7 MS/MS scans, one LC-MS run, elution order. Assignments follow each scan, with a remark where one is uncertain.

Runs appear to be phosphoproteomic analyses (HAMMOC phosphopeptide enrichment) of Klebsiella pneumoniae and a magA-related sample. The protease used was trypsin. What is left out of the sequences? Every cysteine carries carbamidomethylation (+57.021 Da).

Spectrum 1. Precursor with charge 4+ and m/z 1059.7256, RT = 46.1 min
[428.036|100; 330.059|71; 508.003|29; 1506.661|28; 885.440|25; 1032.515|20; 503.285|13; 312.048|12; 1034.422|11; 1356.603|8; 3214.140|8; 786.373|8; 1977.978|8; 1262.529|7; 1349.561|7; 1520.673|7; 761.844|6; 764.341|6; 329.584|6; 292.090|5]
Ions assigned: {"503.285": "y4+", "1262.529": "y24++", "1356.603": "y26++", "786.373": "b7+", "885.440": "b8+", "1032.515": "b9+", "1034.422": "y19-NH3++"}
Match: VLSDSHFVFYNNTTSPDGAVQHQGDNRTGEGDGDDEQVK
Probability: 0.60
Other possibilities: none in contention

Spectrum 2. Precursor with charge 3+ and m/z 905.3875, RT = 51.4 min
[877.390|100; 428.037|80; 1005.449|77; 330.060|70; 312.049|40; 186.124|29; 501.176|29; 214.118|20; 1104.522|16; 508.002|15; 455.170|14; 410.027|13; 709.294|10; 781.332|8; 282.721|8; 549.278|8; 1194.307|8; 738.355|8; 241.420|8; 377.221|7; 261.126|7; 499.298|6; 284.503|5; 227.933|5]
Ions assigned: {"377.221": "y3+", "709.294": "y6+", "877.390": "y8+", "1005.449": "y10+", "1104.522": "y11+", "214.118": "b2+", "261.126": "y2-NH3+", "186.124": "a2+", "501.176": "int(PACGD)"}
Match: NVGSFDNSDENVGSGMVGAPACGDVMK
Probability: 0.90
Other possibilities: none in contention
Modified residues: only the fixed ones
Molecular formula: C109H172N32O43S3
Backbone bonds with an ion: 6 of 26
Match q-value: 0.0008

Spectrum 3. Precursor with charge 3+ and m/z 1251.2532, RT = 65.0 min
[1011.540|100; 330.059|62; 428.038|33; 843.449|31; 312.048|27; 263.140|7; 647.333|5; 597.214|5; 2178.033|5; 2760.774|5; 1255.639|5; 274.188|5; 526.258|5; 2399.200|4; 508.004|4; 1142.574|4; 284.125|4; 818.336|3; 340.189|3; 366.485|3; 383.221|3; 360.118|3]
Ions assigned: {"383.221": "y3+", "647.333": "y5+", "843.449": "y7+", "1011.540": "y9+", "1142.574": "y10+", "1255.639": "y11+", "284.125": "b3+", "526.258": "b5+", "340.189": "int(PLE)"}
Match: ADPLEQGAGDQGLM[Oxidation]FGYATNETDVLMPAPVTYAHR
Probability: 0.55
Other possibilities: none in contention

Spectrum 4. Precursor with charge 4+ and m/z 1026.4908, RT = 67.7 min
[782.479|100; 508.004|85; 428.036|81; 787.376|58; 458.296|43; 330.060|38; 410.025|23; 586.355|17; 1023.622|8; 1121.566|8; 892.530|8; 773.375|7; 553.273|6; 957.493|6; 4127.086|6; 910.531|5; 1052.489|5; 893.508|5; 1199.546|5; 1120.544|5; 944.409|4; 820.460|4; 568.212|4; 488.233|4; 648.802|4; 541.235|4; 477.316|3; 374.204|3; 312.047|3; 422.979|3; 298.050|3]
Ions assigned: {"458.296": "y4+", "586.355": "y6+", "782.479": "y8+", "910.531": "y9+", "1023.622": "y10+", "892.530": "y9-H2O+", "893.508": "y9-NH3+"}
Match: YSMPVPM[Oxidation]M[Oxidation]NIINGGEHADNNVDIQEFMIQPVGAPTLK
Probability: 0.15
Other possibilities: YSM[Oxidation]PVPM[Oxidation]MNIINGGEHADNNVDIQEFMIQPVGAPTLK (prob. 0.10); YSM[Oxidation]PVPMM[Oxidation]NIINGGEHADNNVDIQEFMIQPVGAPTLK (prob. 0.10); YSMPVPM[Oxidation]MNIINGGEHADNNVDIQEFM[Oxidation]IQPVGAPTLK (prob. 0.10)
The site of the modification is ambiguous.

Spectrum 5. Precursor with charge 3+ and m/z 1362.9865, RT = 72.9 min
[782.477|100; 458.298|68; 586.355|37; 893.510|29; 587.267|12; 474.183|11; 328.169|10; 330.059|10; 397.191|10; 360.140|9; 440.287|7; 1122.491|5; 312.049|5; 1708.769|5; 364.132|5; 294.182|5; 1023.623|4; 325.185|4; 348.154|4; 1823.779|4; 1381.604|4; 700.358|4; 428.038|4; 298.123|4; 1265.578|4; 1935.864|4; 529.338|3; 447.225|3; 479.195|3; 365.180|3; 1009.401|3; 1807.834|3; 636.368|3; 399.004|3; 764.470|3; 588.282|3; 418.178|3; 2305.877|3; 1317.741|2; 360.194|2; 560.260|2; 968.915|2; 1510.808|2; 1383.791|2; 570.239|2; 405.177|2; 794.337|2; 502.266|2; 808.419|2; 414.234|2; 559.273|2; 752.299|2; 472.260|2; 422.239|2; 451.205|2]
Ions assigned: {"458.298": "y4+", "529.338": "y5+", "586.355": "y6+", "782.477": "y8+", "1023.623": "y10+", "1317.741": "y12+", "479.195": "b4+", "440.287": "y4-H2O+", "764.470": "y8-H2O+", "893.510": "y9-NH3+", "364.132": "b3-H2O+", "560.260": "b5-H2O+", "451.205": "a4+", "294.182": "int(PVP)", "325.185": "int(QPV)", "328.169": "int(MPV)", "360.140": "int(PMM)", "405.177": "int(QEF)", "422.239": "int(PVGAP)", "472.260": "int(MNII)", "474.183": "int(PMMN)", "587.267": "int(PMMNI)", "700.358": "int(PMMNII)"}
Match: YSMPVPMMNIINGGEHADNNVDIQEFM[Oxidation]IQPVGAPTLK
Probability: 0.35
Other possibilities: YSMPVPM[Oxidation]MNIINGGEHADNNVDIQEFMIQPVGAPTLK (prob. 0.10); YSMPVPMM[Oxidation]NIINGGEHADNNVDIQEFMIQPVGAPTLK (prob. 0.10)
The site of the modification is ambiguous.

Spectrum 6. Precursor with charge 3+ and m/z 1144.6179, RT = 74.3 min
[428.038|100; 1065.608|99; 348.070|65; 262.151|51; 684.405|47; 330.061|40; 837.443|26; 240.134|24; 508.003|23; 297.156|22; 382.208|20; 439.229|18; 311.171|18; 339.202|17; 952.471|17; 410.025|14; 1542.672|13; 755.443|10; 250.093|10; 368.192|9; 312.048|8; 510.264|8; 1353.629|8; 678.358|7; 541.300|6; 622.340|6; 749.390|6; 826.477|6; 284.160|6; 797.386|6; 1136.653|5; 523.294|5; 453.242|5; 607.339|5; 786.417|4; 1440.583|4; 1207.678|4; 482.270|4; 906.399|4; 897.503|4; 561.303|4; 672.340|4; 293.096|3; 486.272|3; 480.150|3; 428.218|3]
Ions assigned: {"684.405": "y8+", "755.443": "y9+", "826.477": "y10+", "1065.608": "y13+", "1136.653": "y14+", "1207.678": "y15+", "240.134": "int(AAP)", "297.156": "int(PAQ)", "311.171": "int(AAPA)", "368.192": "int(APAQ)", "382.208": "int(PAAAA)", "439.229": "int(PAQAA)", "510.264": "int(PAQAAA)"}
Match: VSTGSLIMIFEVAGAAPAAAPAQAAAPAAAAPAAAAGVK
Probability: 0.60
Other possibilities: none in contention

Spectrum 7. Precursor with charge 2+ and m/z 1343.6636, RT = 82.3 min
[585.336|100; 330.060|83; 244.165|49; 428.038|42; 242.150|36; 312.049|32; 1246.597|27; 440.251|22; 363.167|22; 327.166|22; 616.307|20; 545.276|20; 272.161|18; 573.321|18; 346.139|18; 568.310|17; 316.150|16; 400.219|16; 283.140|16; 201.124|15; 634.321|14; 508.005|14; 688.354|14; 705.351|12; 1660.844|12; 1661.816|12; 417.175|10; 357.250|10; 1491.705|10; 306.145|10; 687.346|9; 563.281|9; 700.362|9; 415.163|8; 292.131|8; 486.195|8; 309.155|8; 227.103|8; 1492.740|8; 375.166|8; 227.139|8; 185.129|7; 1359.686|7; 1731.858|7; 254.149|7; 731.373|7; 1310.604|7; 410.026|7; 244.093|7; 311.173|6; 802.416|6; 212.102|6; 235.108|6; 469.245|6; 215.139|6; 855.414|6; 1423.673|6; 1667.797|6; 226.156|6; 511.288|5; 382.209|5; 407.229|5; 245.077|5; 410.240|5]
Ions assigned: {"244.165": "y2+", "357.250": "y3+", "573.321": "y5+", "1310.604": "y11+", "1423.673": "y12+", "1667.797": "y14+", "272.161": "b3+", "400.219": "b4+", "563.281": "b5+", "634.321": "b6+", "705.351": "b7+", "226.156": "y2-H2O+", "227.139": "y2-NH3+", "802.416": "y7-NH3+", "1731.858": "y16-CH4SO+", "254.149": "b3-H2O+", "382.209": "b4-H2O+", "545.276": "b5-H2O+", "616.307": "b6-H2O+", "687.346": "b7-H2O+", "1246.597": "b13-NH3+", "1359.686": "b14-NH3+", "242.150": "int(AGL)", "306.145": "int(YAA)", "316.150": "int(VTD)", "363.167": "int(QYA)"}
Match: SALQYAASVAGLMITTECM[Oxidation]VTDLPK
Probability: 0.90
Other possibilities: none in contention
Modified residues: oxidation on M19
Molecular formula: C115H192N28O39S3
Backbone bonds with an ion: 11 of 24
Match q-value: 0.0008